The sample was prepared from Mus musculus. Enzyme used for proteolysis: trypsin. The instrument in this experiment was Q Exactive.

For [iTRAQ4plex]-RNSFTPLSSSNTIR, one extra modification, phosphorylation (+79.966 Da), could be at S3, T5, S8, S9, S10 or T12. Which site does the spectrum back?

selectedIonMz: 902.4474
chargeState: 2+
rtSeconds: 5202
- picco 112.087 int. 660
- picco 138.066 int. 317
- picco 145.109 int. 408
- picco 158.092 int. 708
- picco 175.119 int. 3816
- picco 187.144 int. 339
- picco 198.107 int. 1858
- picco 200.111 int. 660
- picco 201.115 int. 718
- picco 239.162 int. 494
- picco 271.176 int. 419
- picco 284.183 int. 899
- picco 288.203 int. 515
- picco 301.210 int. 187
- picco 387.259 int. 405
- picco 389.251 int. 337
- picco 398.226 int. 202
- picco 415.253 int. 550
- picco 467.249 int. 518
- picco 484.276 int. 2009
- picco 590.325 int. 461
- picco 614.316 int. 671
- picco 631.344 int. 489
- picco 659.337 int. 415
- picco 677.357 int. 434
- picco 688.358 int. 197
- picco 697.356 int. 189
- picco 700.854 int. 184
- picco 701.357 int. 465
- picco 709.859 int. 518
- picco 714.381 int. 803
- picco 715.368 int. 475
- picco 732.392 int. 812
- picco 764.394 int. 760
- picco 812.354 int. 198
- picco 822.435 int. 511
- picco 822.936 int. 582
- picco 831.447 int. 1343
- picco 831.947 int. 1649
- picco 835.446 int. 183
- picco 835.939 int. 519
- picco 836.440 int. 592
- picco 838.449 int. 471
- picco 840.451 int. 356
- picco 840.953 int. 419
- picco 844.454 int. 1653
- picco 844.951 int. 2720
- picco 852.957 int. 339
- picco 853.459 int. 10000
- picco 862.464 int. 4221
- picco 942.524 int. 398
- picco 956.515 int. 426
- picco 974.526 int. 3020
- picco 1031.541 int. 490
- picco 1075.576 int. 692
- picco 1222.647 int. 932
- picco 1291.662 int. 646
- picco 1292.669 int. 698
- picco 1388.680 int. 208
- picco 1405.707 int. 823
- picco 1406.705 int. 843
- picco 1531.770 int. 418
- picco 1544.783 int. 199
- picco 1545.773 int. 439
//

y(10)+ at 1075.576 and y(11)+ at 1222.647: consistent with S3, not with T5. The evidence from y(7)+ at 764.394, y(9)+ at 974.526 and y(11)+ at 1222.647 fits S3 and not S8. Ion evidence (y(7)+ at 764.394, y(9)+ at 974.526 and y(11)+ at 1222.647) fits S3, not S9. The answer is S3, corresponding to [iTRAQ4plex]-RNS[Phospho]FTPLSSSNTIR.

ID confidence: firm
Peak assignments: 112.087: imm. R-NH3, 145.109: whole tag, 158.092: y(1)-NH3+, 175.119: y(1)+, 271.176: y(2)-NH3+, 288.203: y(2)+, 301.210: b(1)+, 387.259: a(2)+, 389.251: y(3)+, 398.226: b(2)-NH3+, 415.253: b(2)+, 484.276: b(3)-H3PO4+, 590.325: y(5)+, 631.344: b(4)-H3PO4+, 677.357: y(6)+, 709.859: b(12)-H3PO4++, 732.392: b(5)-H3PO4+, 764.394: y(7)+, 812.354: b(5)-H2O+, 853.459: p-H3PO4++, 942.524: b(7)-H3PO4+, 956.515: y(9)-H2O+, 974.526: y(9)+, 1075.576: y(10)+, 1222.647: y(11)+, 1291.662: y(12)-H3PO4+, 1292.669: y(12)-H3PO4+ isotope, 1405.707: y(13)-H3PO4+, 1406.705: y(13)-H3PO4+ isotope